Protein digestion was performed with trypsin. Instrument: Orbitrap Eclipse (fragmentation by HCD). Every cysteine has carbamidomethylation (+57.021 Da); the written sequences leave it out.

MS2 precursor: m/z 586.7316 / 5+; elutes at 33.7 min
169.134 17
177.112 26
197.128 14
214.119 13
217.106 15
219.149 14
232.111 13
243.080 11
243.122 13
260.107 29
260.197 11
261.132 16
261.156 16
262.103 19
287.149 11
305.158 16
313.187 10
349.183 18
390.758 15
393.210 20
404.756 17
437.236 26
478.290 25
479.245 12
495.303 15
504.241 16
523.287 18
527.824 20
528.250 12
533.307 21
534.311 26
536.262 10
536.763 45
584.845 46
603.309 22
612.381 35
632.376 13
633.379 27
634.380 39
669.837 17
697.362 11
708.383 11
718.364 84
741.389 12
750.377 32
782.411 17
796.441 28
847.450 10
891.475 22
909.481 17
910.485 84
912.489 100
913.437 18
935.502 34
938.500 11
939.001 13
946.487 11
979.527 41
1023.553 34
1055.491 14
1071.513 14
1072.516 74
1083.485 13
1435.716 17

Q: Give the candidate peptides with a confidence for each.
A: RVKVEPVFVNVVKPPAEKYFVNENK (99%)

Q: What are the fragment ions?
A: y12++ (718.364); b10++ (584.845); y17-NH3++ (979.527); b11++ (634.380); b5 (612.381); y6 (750.377); b8++ (478.290); y5 (603.309); b9++ (527.824); y7 (913.437); internal-PPAEK (523.287); y11++ (669.837); y13++ (782.411); b7++ (404.756); y12 (1435.716); y4 (504.241); y2 (261.156); y16++ M+1 (939.001); y12+++ (479.245); y16++ (938.500); internal-VNV (313.187)

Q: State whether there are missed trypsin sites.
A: 3, after R1, K3 and K18.

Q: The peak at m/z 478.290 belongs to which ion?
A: The peak at m/z 478.290 is the ion b8++, which here means the first 8 residues (RVKVEPVF), charge 2+.

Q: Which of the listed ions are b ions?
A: b5, b7, b8, b9, b10 and b11.